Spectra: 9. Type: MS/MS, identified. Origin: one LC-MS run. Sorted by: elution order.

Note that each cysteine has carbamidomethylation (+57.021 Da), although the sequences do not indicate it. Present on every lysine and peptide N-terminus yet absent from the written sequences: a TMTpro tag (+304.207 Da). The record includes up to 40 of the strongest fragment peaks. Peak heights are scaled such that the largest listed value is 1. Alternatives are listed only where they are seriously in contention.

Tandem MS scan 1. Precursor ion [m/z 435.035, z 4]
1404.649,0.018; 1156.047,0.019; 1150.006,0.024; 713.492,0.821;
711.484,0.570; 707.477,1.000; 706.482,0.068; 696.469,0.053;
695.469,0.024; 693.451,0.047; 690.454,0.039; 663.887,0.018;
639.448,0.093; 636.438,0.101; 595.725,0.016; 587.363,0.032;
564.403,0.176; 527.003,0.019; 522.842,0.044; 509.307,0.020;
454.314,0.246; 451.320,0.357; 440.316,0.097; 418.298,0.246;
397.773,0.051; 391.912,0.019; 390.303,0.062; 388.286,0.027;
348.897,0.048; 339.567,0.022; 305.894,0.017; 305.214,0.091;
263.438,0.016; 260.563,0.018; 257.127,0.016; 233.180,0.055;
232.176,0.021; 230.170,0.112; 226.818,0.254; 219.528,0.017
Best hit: KGLHEIK 99%
Modifications: only the fixed ones | Backbone bonds with an ion: 5 of 6 | Precursor neutral mass: 1736.111 Da
Peak annotations:
451.32 → y1+
564.40 → y2+
693.45 → y3+
397.77 → b2++
454.31 → b3++
522.84 → b4++
348.90 → b4+++
587.36 → b5++
391.91 → b5+++
305.21 → tag ion

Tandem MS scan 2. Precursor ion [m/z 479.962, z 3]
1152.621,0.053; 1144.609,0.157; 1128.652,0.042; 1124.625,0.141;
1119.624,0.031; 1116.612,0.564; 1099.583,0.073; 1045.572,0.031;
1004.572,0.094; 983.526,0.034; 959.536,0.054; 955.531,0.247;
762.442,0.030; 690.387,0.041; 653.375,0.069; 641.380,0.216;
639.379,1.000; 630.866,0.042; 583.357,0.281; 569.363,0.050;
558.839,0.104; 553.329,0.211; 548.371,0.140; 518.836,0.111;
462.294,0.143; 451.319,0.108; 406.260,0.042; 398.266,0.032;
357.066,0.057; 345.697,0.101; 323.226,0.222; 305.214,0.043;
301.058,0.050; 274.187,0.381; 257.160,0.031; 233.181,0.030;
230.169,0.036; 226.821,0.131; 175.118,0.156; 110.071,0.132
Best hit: TFHVTPK 90%
Modifications: only the fixed ones | Backbone bonds with an ion: 5 of 6 | Precursor neutral mass: 1436.864 Da
Peak annotations:
451.32 → y1+
548.37 → y2+
406.26 → b1+
553.33 → b2+
690.39 → b3+
345.70 → b3++
110.07 → imm H
305.21 → tag ion

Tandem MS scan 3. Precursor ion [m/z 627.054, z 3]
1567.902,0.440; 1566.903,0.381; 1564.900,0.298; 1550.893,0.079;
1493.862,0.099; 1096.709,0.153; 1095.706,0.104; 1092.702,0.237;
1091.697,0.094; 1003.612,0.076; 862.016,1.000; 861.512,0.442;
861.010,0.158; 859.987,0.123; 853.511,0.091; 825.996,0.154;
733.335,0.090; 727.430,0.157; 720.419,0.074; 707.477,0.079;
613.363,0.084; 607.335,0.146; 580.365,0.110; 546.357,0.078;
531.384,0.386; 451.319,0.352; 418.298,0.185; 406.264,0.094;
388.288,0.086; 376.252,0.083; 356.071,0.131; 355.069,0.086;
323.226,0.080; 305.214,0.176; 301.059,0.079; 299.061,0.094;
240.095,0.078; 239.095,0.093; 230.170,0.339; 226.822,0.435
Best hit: TSNIKFEK 90%
Modifications: only the fixed ones | Backbone bonds with an ion: 6 of 7 | Precursor neutral mass: 1878.140 Da
Peak annotations:
451.32 → y1+
580.37 → y2+
727.43 → y3+
406.26 → b1+
607.34 → b3+
720.42 → b4+
305.21 → tag ion

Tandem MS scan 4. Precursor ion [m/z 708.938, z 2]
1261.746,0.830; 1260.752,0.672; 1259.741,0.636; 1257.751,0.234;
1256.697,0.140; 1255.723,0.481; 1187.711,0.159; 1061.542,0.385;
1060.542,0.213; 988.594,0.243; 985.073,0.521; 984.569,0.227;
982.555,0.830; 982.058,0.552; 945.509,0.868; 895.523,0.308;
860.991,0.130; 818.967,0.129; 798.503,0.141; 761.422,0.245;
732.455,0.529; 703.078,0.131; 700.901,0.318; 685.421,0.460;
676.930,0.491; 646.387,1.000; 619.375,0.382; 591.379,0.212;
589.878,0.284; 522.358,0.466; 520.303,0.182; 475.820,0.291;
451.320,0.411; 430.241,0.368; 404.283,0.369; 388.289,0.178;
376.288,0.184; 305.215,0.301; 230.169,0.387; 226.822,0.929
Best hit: GTGVLYAK 99%
Modifications: only the fixed ones | Backbone bonds with an ion: 5 of 7 | Precursor neutral mass: 1415.861 Da
Peak annotations:
451.32 → y1+
522.36 → y2+
685.42 → y3+
798.50 → y4+
520.30 → b3+
619.38 → b4+
732.46 → b5+
895.52 → b6+
591.38 → a4+
305.22 → tag ion

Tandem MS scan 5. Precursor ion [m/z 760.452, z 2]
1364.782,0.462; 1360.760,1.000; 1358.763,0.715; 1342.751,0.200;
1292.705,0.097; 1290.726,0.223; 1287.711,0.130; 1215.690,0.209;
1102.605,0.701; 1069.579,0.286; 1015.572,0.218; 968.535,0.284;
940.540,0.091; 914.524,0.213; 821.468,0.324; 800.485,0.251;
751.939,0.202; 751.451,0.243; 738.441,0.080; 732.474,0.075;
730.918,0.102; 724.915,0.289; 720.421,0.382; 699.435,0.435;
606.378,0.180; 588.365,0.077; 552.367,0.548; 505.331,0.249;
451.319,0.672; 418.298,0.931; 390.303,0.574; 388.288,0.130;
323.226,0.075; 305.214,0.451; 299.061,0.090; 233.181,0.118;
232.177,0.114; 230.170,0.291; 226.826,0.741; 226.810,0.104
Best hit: ISTNTFTK 99%
Modifications: only the fixed ones | Backbone bonds with an ion: 7 of 7 | Precursor neutral mass: 1518.889 Da
Peak annotations:
451.32 → y1+
552.37 → y2+
699.44 → y3+
800.49 → y4+
914.52 → y5+
1015.57 → y6+
1102.61 → y7+
418.30 → b1+
505.33 → b2+
606.38 → b3+
720.42 → b4+
821.47 → b5+
968.54 → b6+
1069.58 → b7+
588.37 → b3-H2O+
390.30 → a1+
940.54 → a6+
751.45 → parent-H2O++
751.94 → parent-NH3++
305.21 → tag ion

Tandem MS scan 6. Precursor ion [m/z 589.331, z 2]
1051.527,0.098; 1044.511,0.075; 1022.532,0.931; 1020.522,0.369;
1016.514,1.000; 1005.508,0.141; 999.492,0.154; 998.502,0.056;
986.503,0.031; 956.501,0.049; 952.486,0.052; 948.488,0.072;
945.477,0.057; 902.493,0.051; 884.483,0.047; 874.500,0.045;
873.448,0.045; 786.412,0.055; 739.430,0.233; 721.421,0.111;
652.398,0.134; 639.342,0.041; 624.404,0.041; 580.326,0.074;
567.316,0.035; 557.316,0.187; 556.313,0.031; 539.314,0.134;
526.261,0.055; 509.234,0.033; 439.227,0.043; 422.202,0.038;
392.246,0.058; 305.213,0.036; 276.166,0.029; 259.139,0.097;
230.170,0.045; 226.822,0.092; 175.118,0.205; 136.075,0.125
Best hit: SFLSYTR 99%
Modifications: only the fixed ones | Backbone bonds with an ion: 6 of 6 | Precursor neutral mass: 1176.647 Da
Peak annotations:
175.12 → y1+
276.17 → y2+
439.23 → y3+
526.26 → y4+
639.34 → y5+
786.41 → y6+
392.25 → b1+
539.31 → b2+
652.40 → b3+
739.43 → b4+
902.49 → b5+
259.14 → y2-NH3+
422.20 → y3-NH3+
509.23 → y4-NH3+
721.42 → b4-H2O+
884.48 → b5-H2O+
624.40 → a3+
874.50 → a5+
580.33 → parent-H2O++
136.08 → imm Y
305.21 → tag ion

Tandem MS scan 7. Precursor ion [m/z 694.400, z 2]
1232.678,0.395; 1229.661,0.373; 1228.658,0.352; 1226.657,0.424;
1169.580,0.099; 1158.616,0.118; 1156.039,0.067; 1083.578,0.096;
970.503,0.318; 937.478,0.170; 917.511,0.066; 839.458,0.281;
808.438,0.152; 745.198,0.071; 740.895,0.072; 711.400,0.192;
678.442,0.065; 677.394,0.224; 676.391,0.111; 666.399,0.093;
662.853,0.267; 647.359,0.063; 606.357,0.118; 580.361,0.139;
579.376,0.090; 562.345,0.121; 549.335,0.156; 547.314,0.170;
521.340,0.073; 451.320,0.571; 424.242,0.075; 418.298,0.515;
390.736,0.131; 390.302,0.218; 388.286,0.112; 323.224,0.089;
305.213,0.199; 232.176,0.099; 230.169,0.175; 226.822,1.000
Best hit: LMGAMEK 99%
Modifications: only the fixed ones | Backbone bonds with an ion: 6 of 6 | Precursor neutral mass: 1386.785 Da
Peak annotations:
451.32 → y1+
580.36 → y2+
711.40 → y3+
839.46 → y5+
970.50 → y6+
418.30 → b1+
549.34 → b2+
606.36 → b3+
677.39 → b4+
808.44 → b5+
937.48 → b6+
562.35 → y2-H2O+
390.30 → a1+
521.34 → a2+
305.21 → tag ion

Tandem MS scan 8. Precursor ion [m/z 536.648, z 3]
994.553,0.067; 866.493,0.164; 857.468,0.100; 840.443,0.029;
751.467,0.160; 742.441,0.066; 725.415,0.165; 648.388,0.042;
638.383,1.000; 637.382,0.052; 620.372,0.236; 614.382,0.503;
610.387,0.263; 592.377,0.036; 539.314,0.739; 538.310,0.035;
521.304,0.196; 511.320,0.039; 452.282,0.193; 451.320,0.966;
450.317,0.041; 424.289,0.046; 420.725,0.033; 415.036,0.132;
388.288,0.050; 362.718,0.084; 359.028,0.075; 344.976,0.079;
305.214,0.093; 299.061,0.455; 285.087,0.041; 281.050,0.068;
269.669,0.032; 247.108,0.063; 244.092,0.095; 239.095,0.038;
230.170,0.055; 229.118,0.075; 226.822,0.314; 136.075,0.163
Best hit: FSVIDQYK 99%
Modifications: only the fixed ones | Backbone bonds with an ion: 7 of 7 | Precursor neutral mass: 1606.922 Da
Peak annotations:
451.32 → y1+
614.38 → y2+
742.44 → y3+
857.47 → y4+
452.28 → b1+
539.31 → b2+
638.38 → b3+
751.47 → b4+
866.49 → b5+
994.55 → b6+
725.42 → y3-NH3+
840.44 → y4-NH3+
420.73 → y4-NH3++
521.30 → b2-H2O+
620.37 → b3-H2O+
424.29 → a1+
511.32 → a2+
610.39 → a3+
229.12 → internal ID
244.09 → internal DQ
136.08 → imm Y
305.21 → tag ion

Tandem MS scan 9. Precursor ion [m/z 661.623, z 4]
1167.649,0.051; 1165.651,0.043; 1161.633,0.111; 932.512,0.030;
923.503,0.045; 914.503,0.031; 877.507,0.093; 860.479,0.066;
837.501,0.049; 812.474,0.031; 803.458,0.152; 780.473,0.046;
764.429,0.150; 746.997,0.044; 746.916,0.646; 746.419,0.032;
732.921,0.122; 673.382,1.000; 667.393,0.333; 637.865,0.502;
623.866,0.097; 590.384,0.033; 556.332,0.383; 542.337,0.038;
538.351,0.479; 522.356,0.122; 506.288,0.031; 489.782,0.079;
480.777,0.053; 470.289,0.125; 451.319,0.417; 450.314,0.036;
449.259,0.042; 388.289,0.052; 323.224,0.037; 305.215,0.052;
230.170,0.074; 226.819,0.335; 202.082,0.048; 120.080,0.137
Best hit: KSDTAYAFLNSGLESK 99%
Modifications: only the fixed ones | Backbone bonds with an ion: 12 of 15 | Precursor neutral mass: 2642.463 Da
Peak annotations:
451.32 → y1+
538.35 → y2+
667.39 → y3+
780.47 → y4+
837.50 → y5+
470.29 → b3++
556.33 → b5++
637.87 → b6++
673.38 → b7++
746.92 → b8++
803.46 → b9++
860.48 → b10++
932.51 → b12++
923.50 → b12-H2O++
202.08 → internal NS
120.08 → imm F
305.22 → tag ion

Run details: Taxonomy: Bdellovibrio bacteriovorus HD100. The peptides come from proteins digested with trypsin. The spectra were recorded on Orbitrap Fusion Lumos.